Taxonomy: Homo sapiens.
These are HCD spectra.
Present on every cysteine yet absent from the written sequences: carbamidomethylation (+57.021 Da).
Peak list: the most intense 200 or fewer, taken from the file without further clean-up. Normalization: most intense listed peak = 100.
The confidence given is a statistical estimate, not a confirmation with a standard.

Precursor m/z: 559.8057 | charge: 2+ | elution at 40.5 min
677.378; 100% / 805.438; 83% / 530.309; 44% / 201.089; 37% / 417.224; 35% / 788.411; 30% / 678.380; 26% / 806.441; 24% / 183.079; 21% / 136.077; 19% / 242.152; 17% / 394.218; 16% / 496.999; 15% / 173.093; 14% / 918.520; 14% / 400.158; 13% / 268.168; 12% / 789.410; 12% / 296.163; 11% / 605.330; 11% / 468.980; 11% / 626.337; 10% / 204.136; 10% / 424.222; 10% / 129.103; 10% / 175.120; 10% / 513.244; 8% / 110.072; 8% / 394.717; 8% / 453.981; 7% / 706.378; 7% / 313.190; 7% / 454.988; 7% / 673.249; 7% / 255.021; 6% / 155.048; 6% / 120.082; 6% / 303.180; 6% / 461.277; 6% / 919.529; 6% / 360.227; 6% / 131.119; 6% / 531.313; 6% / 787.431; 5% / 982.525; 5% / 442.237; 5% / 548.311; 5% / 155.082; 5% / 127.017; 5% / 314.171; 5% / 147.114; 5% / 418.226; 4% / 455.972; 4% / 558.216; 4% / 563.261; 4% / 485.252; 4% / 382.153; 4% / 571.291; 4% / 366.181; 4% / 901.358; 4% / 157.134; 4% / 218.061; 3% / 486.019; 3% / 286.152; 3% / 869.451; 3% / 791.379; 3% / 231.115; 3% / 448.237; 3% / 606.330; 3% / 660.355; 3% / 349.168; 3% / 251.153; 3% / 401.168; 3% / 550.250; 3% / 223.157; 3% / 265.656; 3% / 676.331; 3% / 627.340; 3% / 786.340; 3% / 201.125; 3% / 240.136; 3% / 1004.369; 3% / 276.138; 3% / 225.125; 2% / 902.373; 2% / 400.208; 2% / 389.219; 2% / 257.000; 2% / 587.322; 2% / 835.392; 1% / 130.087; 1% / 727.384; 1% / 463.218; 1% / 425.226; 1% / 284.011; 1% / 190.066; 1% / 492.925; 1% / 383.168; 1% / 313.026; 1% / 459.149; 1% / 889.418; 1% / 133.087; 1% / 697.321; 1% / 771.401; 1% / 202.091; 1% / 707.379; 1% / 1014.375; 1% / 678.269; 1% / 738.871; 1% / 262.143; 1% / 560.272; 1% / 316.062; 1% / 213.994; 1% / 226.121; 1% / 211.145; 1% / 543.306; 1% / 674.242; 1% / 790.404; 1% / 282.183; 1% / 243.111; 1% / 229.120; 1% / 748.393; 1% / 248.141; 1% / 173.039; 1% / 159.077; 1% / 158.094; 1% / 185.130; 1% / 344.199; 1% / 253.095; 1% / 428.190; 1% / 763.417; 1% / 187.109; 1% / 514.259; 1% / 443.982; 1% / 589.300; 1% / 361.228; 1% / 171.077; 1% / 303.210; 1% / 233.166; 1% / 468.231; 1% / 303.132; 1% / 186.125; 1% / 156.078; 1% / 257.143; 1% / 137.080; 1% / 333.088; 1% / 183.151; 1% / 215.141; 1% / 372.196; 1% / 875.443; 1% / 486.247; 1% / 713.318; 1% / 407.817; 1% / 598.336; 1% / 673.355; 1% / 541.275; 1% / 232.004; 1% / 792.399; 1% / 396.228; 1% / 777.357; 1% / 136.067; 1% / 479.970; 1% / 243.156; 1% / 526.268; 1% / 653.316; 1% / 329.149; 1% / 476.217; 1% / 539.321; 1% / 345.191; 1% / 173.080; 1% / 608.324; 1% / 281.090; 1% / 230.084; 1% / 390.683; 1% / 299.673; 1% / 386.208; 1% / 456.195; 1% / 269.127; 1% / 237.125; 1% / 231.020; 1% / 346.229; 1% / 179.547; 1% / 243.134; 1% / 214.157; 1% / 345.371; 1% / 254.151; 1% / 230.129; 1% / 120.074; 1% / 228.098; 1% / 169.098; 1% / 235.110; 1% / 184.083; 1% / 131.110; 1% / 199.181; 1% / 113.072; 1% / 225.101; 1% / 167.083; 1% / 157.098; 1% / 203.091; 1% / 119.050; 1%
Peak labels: 120.082 immonium F, 157.134 int. AI-28, 158.094 y1-17, 173.093 a2, 175.120 y1, 183.079 b2-18, 184.083 b2-18 13C, 185.130 int. AI, 201.089 b2, 202.091 b2 13C, 214.157 int. IQ-28, 242.152 int. IQ, 243.111 int. NQ, 243.156 int. IQ 13C, 248.141 int. QF-28, 257.143 y4-17^2, 265.656 y4^2, 276.138 int. QF, 286.152 y2-17, 296.163 b3-18, 303.180 y2, 313.190 int. AIQ, 314.171 b3, 389.219 int. IQF, 417.224 y3, 418.226 y3 13C, 424.222 b4-18, 425.226 b4-18 13C, 442.237 b4, 530.309 y4, 531.313 y4 13C, 571.291 b5-18, 589.300 b5, 660.355 y5-17, 677.378 y5, 678.380 y5 13C, 788.411 y6-17, 789.410 y6-17 13C, 805.438 y6, 806.441 y6 13C, 918.520 y7, 919.529 y7 13C
Best match: EAIQFINQR (firm)
Elemental formula: C49H79N15O15
Monoisotopic mass: 1117.5880 Da
Cleavages seen: 7 of 8
Species: Homo sapiens
Measured neutral mass: 1117.597 Da
Residues whose order the peaks leave open: E1-A2